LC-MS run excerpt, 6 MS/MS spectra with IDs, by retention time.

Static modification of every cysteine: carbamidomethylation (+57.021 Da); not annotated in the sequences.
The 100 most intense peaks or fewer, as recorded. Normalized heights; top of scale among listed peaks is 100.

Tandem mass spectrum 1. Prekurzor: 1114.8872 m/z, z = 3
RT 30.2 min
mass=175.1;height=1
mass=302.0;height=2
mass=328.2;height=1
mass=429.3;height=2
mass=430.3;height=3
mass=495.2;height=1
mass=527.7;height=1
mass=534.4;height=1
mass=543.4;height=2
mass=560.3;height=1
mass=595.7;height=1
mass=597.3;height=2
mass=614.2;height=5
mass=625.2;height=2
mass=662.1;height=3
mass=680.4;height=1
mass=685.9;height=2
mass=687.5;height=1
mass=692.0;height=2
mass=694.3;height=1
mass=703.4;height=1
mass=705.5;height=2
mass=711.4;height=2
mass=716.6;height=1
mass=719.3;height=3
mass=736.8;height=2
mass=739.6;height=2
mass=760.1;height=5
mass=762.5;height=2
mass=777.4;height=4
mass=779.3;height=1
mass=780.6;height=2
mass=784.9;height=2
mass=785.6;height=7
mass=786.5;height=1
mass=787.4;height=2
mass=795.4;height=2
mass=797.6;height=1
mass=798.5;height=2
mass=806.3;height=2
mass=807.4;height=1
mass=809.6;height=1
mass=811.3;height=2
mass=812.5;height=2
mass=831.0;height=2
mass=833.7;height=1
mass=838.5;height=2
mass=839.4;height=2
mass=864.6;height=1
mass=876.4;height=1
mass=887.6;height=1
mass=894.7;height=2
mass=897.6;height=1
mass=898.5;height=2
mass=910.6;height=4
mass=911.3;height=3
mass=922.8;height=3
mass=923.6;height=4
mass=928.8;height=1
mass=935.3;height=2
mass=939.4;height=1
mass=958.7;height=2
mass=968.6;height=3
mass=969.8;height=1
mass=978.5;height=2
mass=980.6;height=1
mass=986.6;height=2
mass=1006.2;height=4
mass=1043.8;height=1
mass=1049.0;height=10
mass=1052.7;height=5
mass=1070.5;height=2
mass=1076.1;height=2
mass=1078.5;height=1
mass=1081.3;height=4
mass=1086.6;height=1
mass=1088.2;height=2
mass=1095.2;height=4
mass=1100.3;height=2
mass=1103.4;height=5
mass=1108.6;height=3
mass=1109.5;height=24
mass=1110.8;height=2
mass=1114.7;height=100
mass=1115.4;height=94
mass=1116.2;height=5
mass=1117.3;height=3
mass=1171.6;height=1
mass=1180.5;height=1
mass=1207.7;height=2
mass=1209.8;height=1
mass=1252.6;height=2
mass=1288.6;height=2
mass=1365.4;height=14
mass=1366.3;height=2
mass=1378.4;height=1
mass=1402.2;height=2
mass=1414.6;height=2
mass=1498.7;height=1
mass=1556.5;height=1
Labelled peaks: 175.1 -> y1 +R, 923.6 -> y8, 560.3 -> y10++ +VP, 894.7 -> y16++, 922.8 -> y17++ +G, 980.6 -> y18++ +D, 1052.7 -> y20++ +SG, 1252.6 -> y24++, 1365.4 -> y26++ +PQ, 910.6 -> y26+++, 1006.2 -> y29+++ +TNA, 1049.0 -> y30+++ +E, 1081.3 -> y31+++ +P, 328.2 -> b3 +TPE, 429.3 -> b4 +T, 543.4 -> b5 +N, 614.2 -> b6 +A, 711.4 -> b7 +P, 1498.7 -> b15, 597.3 -> b6-NH3, 694.3 -> b7-NH3
Interpretation: TPETNAPQGNTQSGDGKDTARPVPAPQVQPQR
Match probability: 90%
Matched intensity: 16% | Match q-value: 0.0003

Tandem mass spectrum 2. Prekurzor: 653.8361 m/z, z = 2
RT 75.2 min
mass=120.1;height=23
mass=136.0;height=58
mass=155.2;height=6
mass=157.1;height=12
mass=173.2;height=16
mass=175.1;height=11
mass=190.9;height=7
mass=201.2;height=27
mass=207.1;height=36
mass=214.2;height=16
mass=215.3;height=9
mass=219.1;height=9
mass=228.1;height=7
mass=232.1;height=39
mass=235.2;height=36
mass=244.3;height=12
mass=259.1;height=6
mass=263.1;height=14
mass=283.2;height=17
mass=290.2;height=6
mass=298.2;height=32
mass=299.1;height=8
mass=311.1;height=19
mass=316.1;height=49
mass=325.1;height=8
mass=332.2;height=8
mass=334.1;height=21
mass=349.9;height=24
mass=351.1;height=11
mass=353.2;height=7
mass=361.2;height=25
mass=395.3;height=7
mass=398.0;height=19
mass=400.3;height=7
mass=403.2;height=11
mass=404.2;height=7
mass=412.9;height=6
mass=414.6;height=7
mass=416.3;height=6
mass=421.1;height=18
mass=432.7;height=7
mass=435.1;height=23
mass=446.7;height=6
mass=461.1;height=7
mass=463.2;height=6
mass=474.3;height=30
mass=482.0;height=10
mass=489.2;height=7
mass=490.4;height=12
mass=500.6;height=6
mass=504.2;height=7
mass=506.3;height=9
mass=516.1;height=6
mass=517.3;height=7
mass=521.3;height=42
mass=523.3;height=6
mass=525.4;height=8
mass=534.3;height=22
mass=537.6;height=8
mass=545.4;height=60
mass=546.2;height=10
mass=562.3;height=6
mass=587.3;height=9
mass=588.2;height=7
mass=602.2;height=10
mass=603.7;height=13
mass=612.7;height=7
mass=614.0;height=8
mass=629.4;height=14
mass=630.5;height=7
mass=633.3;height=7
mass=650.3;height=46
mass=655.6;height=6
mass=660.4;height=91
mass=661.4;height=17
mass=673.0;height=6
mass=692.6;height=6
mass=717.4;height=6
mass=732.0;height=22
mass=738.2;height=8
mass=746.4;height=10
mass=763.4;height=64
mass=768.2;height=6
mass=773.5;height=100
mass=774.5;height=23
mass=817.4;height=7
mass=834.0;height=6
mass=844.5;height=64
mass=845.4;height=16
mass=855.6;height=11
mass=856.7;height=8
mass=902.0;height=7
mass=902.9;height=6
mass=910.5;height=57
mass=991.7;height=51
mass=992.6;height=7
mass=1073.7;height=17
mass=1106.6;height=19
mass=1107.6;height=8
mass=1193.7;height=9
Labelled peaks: 175.1 -> y1 +R, 232.1 -> y2 +G, 361.2 -> y3 +E, 474.3 -> y4 +L, 545.4 -> y5 +A, 660.4 -> y6 +D, 773.5 -> y7 +L, 844.5 -> y8 +A, 991.7 -> y9 +F, 1106.6 -> y10 +D, 1193.7 -> y11 +S, 201.2 -> b2 +LS, 316.1 -> b3 +D, 463.2 -> b4 +F, 534.3 -> b5 +A, 157.1 -> y1-H2O, 214.2 -> y2-H2O, 298.2 -> b3-H2O, 629.4 -> b6-H2O, 173.2 -> a2, 506.3 -> a5, 120.1 -> immonium F, 546.2 -> y5 isotope, 630.5 -> b6-H2O isotope, 661.4 -> y6 isotope, 774.5 -> y7 isotope, 845.4 -> y8 isotope, 992.6 -> y9 isotope, 1107.6 -> y10 isotope
Interpretation: LSDFALDALEGR
Match probability: 99%
Matched intensity: 46% | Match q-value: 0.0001

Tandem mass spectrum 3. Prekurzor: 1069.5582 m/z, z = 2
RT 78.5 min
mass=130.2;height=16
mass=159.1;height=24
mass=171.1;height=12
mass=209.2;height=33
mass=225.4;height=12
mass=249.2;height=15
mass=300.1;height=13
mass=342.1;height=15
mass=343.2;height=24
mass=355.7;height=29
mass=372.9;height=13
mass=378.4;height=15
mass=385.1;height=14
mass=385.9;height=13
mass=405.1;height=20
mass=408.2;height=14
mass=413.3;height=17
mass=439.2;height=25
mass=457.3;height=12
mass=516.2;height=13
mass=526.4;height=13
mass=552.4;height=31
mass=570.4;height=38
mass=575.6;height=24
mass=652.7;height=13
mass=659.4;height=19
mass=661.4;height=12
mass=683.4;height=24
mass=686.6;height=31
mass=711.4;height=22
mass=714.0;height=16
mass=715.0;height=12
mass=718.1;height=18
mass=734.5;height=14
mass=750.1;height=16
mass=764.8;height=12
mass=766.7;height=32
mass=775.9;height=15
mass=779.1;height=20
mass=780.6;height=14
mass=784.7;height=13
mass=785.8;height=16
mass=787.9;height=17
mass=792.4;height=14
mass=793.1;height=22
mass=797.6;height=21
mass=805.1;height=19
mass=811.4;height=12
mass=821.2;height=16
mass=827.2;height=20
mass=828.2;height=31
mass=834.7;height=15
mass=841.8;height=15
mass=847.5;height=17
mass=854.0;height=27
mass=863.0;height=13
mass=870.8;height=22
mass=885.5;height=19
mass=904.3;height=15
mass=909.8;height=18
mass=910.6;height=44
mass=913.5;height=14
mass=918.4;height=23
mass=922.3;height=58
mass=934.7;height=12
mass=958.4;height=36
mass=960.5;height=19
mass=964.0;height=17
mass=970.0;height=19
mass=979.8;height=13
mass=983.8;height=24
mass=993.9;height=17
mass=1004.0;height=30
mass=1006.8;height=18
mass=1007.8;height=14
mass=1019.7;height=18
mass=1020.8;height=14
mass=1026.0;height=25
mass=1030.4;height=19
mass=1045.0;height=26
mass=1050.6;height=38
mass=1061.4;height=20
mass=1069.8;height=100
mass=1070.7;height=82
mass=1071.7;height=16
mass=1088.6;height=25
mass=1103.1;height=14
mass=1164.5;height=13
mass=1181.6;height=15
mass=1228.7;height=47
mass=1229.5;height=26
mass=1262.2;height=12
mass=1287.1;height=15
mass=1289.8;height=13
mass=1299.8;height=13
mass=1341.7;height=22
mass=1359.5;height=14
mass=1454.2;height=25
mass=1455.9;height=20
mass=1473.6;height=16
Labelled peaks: 734.5 -> y6, 1228.7 -> y12, 1341.7 -> y13 +I, 1455.9 -> y14 +N, 841.8 -> y16++ +LL, 209.2 -> b2 +AH, 457.3 -> b4 +FT, 570.4 -> b5 +L, 683.4 -> b6 +L, 797.6 -> b7 +N, 910.6 -> b8 +I, 552.4 -> b5-H2O, 780.6 -> b7-NH3, 1050.6 -> b10-H2O, 1229.5 -> y12 isotope
Interpretation: AHFTLLNISAPPAAVAEMER
Match probability: 99%
Matched intensity: 19% | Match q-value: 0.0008 | Species: Methylorubrum extorquens

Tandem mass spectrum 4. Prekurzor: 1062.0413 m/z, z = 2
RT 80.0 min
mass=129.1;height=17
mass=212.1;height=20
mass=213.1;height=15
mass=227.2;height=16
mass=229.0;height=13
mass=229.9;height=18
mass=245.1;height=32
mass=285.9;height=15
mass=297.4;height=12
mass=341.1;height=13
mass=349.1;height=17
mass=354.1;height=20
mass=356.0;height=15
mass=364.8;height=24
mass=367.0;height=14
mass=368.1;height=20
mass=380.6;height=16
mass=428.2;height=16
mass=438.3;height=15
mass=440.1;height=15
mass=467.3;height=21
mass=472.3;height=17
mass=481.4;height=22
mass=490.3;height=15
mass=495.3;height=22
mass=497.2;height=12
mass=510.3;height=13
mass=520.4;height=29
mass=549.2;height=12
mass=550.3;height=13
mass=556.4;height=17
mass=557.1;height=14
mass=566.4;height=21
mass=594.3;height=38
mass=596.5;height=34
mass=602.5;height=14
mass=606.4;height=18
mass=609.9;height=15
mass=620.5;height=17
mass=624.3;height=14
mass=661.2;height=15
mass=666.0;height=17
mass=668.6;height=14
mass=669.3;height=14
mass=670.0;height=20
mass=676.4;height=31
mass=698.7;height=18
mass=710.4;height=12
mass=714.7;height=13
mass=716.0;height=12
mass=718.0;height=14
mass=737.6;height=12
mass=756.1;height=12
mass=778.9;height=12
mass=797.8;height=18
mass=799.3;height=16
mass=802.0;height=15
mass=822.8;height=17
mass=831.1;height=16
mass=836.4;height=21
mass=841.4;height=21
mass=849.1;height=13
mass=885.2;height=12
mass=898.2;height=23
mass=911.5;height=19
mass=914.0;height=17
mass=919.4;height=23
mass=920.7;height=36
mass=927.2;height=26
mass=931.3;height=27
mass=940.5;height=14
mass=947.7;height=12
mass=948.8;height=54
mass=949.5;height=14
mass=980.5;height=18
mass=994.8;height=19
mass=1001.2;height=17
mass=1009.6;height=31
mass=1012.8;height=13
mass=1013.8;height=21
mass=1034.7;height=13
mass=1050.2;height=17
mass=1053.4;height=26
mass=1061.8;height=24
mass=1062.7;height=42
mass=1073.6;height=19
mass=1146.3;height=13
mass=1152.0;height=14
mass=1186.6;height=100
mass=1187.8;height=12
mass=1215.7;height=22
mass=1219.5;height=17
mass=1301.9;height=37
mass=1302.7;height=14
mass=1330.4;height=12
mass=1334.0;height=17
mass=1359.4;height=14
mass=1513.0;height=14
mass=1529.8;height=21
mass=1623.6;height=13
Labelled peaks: 490.3 -> y4, 676.4 -> y5 +W, 1186.6 -> y10, 1301.9 -> y11 +D, 1529.8 -> y13 +EV, 920.7 -> y17++, 948.8 -> y18++ +G, 227.2 -> b2 +IL, 438.3 -> b5 +GPG, 495.3 -> b6 +G, 594.3 -> b7 +V, 1034.7 -> b11, 1219.5 -> b13 +NA, 129.1 -> y1-H2O, 472.3 -> y4-H2O, 919.4 -> b10-H2O, 467.3 -> a6, 566.4 -> a7, 1053.4 -> prec-H2O++, 1187.8 -> y10 isotope
Interpretation: ILGPGGVEVDPNAIDWNTQK
Match probability: 99%
Matched intensity: 29% | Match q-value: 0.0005

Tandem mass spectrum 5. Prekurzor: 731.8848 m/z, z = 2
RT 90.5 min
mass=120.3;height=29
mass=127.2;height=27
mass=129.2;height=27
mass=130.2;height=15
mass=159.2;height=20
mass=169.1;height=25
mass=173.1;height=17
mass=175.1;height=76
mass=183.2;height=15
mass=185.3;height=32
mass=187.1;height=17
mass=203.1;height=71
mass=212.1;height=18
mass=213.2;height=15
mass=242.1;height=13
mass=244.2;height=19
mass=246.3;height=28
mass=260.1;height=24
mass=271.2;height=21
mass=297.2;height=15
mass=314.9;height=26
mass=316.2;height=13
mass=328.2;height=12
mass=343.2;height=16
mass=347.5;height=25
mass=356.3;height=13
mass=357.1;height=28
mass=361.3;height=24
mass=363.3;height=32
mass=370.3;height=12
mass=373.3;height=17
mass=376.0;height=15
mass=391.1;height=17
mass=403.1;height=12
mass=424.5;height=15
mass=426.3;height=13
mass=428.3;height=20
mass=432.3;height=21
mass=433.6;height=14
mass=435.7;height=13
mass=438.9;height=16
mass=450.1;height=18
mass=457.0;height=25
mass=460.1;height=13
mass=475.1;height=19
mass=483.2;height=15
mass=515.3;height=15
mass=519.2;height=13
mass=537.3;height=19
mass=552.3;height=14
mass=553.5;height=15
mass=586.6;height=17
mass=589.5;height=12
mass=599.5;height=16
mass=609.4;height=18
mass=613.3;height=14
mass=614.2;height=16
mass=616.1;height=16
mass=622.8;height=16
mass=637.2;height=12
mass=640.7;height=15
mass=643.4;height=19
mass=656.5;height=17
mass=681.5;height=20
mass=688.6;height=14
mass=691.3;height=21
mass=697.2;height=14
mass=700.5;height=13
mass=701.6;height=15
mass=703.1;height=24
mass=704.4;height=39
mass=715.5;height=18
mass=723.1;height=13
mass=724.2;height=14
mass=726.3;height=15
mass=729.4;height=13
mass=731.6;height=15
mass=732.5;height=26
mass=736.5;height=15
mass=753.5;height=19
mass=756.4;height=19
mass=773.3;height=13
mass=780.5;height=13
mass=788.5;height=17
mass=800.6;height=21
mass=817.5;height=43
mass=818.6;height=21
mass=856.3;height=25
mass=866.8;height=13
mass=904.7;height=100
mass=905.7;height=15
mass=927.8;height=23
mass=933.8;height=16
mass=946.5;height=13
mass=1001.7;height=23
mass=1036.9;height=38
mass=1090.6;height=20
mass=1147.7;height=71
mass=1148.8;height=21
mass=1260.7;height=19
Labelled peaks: 260.1 -> y2 +LK, 347.5 -> y3 +S, 589.5 -> y5 +EL, 704.4 -> y6 +D, 817.5 -> y7 +I, 904.7 -> y8 +S, 1090.6 -> y9 +W, 1147.7 -> y10 +G, 1260.7 -> y11 +L, 203.1 -> b2 +AM, 316.2 -> b3 +L, 373.3 -> b4 +G, 129.2 -> y1-H2O, 185.3 -> b2-H2O, 175.1 -> a2, 723.1 -> prec-H2O++, 159.2 -> immonium W, 818.6 -> y7 isotope, 905.7 -> y8 isotope, 1148.8 -> y10 isotope
Interpretation: AMLGWSIDELSLK
Match probability: 99%
Matched intensity: 32% | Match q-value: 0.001

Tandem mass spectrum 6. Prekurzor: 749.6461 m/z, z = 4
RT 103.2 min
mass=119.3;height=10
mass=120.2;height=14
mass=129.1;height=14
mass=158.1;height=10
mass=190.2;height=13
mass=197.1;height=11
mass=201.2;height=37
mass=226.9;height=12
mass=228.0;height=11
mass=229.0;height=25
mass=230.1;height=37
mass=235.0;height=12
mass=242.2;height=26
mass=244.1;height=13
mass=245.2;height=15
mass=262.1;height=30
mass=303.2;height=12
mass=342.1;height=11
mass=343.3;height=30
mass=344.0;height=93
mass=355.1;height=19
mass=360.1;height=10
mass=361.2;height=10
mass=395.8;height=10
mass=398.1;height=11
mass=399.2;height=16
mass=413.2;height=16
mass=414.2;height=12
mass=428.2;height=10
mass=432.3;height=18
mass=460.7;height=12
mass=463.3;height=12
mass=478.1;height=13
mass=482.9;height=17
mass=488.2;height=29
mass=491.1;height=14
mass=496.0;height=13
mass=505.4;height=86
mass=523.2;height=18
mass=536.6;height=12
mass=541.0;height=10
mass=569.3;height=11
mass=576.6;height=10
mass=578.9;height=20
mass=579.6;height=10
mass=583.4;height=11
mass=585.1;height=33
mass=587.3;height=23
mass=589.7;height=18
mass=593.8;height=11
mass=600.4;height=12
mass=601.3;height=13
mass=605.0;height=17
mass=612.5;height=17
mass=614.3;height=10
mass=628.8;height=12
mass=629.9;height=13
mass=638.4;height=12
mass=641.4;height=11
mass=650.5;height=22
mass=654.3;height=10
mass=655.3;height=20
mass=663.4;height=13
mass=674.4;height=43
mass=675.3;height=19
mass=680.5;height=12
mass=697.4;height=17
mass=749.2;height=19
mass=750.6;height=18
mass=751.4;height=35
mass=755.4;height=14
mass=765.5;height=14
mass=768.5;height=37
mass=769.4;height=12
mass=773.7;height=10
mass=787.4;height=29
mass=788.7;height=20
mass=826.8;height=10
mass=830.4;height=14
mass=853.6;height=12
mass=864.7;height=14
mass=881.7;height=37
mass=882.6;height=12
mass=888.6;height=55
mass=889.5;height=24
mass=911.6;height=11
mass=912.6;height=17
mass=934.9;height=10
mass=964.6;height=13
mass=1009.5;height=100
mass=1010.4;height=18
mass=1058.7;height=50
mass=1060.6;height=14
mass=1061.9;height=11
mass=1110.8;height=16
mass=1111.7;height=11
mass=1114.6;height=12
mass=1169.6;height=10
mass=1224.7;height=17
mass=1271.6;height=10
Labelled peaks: 262.1 -> y2 +DK, 361.2 -> y3 +V, 432.3 -> y4 +A, 674.4 -> y6 +NQ, 787.4 -> y7 +L, 888.6 -> y8 +T, 1058.7 -> y10 +GL, 1114.6 -> y20++, 129.1 -> b2 +AG, 242.2 -> b3 +L, 655.3 -> b7, 768.5 -> b8 +I, 881.7 -> b9 +I, 343.3 -> y3-H2O, 964.6 -> b10-H2O, 853.6 -> a9, 675.3 -> y6 isotope, 769.4 -> b8 isotope, 882.6 -> b9 isotope, 889.5 -> y8 isotope
Interpretation: AGLLANDIITQIDEDQVQGLTLNQAVDK
Match probability: 99%
Matched intensity: 26% | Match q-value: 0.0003 | Species: Methylorubrum extorquens

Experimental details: The biological source of the sample is Methylorubrum extorquens PA1. The sample: strain: PA1; material: bacterial cells. Proteolysis was carried out with trypsin. Acquisition details: instrument Orbitrap Fusion, fragmentation HCD. The fragment scans are low resolution (about ±0.5 m/z).